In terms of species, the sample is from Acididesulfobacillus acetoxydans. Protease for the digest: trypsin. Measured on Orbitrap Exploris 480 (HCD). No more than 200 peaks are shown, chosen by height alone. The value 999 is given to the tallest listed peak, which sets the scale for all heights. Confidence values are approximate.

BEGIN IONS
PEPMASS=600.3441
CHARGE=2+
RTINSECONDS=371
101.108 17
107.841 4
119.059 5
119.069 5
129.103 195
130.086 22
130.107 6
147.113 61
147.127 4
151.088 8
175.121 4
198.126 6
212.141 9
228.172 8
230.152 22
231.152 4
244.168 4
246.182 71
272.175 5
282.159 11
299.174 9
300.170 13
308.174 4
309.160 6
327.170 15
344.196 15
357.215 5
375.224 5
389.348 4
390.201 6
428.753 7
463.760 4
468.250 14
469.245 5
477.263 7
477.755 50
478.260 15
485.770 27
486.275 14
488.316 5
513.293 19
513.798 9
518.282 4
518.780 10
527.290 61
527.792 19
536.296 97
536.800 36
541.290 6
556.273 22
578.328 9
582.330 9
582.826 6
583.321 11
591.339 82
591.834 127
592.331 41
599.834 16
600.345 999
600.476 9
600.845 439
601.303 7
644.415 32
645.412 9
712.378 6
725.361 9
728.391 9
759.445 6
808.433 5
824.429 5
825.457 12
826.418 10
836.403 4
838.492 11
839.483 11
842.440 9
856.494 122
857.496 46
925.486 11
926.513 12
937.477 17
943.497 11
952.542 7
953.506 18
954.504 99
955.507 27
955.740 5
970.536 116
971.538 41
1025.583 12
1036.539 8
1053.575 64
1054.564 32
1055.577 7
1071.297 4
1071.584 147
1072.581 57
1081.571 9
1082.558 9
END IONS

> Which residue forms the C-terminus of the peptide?
Lysine, symbol K.

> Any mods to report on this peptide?
No modification to report.

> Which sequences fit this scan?
- KTNPDRLEVK | very high

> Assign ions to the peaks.
101.108 -> a1; 129.103 -> y1-18; 130.086 -> y1-17; 130.107 -> y1-18 iso1; 147.113 -> y1; 212.141 -> b2-18; 228.172 -> y2-18; 230.152 -> b2; 246.182 -> y2; 327.170 -> b3-17; 344.196 -> b3; 357.215 -> y3-18; 375.224 -> y3; 428.753 -> y7^2; 469.245 -> b8-17^2; 477.263 -> y8-17^2; 477.755 -> b8^2; 478.260 -> b8^2 iso1; 485.770 -> y8^2; 486.275 -> y8^2 iso1; 488.316 -> y4; 518.282 -> b9-18^2; 518.780 -> b9-17^2; 527.290 -> b9^2; 527.792 -> b9^2 iso1; 536.296 -> y9^2; 536.800 -> y9^2 iso1; 556.273 -> b5; 591.339 -> precursor-18^2; 591.834 -> precursor-17^2; 592.331 -> precursor-17^2 iso1; 600.345 -> precursor^2; 600.845 -> precursor^2 iso1; 644.415 -> y5; 712.378 -> b6; 759.445 -> y6; 808.433 -> b7-17; 825.457 -> b7; 838.492 -> y7-18; 856.494 -> y7; 857.496 -> y7 iso1; 926.513 -> a8; 937.477 -> b8-17; 953.506 -> y8-17; 954.504 -> b8; 955.507 -> b8 iso1; 970.536 -> y8; 971.538 -> y8 iso1; 1025.583 -> a9; 1036.539 -> b9-17; 1053.575 -> b9; 1054.564 -> y9-17; 1055.577 -> y9-17 iso1; 1071.584 -> y9; 1072.581 -> y9 iso1

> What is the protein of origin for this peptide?
Large ribosomal subunit protein bL33 (rpmG, A0A8S0XAM7), residues 24 to 33.